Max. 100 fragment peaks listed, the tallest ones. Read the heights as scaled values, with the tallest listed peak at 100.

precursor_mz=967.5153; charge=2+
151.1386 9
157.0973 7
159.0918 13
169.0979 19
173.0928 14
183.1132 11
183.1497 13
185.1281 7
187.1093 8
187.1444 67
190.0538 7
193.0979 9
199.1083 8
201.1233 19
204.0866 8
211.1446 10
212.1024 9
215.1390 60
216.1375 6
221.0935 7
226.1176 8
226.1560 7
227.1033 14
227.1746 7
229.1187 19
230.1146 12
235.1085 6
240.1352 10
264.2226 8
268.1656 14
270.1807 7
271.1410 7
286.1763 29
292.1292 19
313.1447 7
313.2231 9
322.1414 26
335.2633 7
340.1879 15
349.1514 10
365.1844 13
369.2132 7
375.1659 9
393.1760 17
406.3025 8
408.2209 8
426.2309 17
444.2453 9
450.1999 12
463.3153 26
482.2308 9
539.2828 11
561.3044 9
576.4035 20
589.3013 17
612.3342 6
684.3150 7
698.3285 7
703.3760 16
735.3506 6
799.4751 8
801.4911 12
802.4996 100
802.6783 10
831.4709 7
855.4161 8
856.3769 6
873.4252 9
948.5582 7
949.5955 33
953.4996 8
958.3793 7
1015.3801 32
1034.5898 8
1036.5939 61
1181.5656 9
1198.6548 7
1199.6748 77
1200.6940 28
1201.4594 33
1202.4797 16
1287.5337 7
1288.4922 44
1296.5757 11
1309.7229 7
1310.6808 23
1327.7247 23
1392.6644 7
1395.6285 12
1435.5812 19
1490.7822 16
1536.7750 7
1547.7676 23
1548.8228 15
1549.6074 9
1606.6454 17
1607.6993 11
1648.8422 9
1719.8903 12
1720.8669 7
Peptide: TLATGYQYSFPELGAALK(+4) - confident
Elemental formula: C90H132[2H]4N20O27 | Precursor mass error: +1.3 ppm | Intensity explained: 53% | Bond coverage: 13 of 17 | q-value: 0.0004 | Neutral mass: 1933.016 Da | Stretches of unproven order: T1-L2, T4-G5, S9-F10, P11-E12
Identified fragments: 151.1386 = y1; 173.0928 = internal AT; 185.1281 = internal LA; 187.1444 = a2; 193.0979 = internal GY-CO; 199.1083 = internal PE-CO; 212.1024 = internal ATG-H2O; 215.1390 = b2; 221.0935 = internal GY; 227.1033 = internal PE; 230.1146 = internal ATG; 235.1085 = internal SF; 264.2226 = y2; 268.1656 = b3-H2O; 286.1763 = b3; 292.1292 = internal YQ; 322.1414 = internal TGY; 335.2633 = y3; 340.1879 = internal PEL; 349.1514 = internal GYQ; 369.2132 = b4-H2O; 393.1760 = internal ATGY; 406.3025 = y4; 426.2309 = b5-H2O; 444.2453 = b5; 450.1999 = internal TGYQ; 463.3153 = y5; 539.2828 = internal PELGAA; 576.4035 = y6; 589.3013 = b6-H2O; 802.4996 = y8; 1036.5939 = y10; 1199.6748 = y11; 1309.7229 = y12-H2O; 1310.6808 = y12-NH3; 1327.7247 = y12; 1490.7822 = y13; 1648.8422 = y15; 1719.8903 = y16

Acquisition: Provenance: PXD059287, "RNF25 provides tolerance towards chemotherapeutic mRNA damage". Biological source: Homo sapiens. Conditions of this sample: strain: HAP1; material: cells; dose: 5 µM; time: 4 hours; extract: diGly (ubiquitin remnant) peptide enrichment. Protease: trypsin. Measured on Q Exactive Plus (HCD).